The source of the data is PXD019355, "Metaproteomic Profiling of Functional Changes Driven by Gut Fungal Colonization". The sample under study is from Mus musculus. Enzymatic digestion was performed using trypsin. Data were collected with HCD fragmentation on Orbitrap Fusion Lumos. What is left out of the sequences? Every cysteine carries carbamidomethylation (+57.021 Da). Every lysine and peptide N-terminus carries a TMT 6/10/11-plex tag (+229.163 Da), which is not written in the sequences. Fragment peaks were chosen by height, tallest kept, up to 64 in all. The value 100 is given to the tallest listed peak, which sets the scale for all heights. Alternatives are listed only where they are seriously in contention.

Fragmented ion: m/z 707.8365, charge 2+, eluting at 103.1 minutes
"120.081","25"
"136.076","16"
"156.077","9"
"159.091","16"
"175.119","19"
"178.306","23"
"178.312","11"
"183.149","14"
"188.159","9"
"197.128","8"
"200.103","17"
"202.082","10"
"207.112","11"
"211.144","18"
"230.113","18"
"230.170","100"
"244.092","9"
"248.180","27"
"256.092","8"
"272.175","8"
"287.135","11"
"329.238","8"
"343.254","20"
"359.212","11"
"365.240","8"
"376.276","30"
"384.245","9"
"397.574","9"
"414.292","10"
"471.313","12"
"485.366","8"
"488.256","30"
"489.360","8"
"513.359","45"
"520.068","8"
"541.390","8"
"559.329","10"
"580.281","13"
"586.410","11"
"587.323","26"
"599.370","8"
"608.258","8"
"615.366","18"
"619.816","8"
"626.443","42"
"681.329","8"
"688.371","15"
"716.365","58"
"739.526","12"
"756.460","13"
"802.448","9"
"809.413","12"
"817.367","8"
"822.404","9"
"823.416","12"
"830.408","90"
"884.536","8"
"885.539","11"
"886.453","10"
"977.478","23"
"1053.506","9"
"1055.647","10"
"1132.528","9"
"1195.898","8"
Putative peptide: EEVENFASNF
Certainty: 98%
Calculated mass: 1413.6615 Da
Mass error: -2.2 ppm
Bond coverage: 6 of 9
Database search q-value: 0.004
From protein: Serine hydroxymethyltransferase, cytosolic (Shmt1, P50431)
Residues: 461-470
Residues whose order the peaks leave open: A7-F10
Explained peaks: [(359.212, "b1 +E"), (488.256, "b2 +E"), (587.323, "b3 +V"), (716.365, "b4 +E"), (830.408, "b5 +N"), (977.478, "b6 +F"), (559.329, "a3"), (688.371, "a4"), (120.081, "Imm-F"), (230.170, "intact tag")]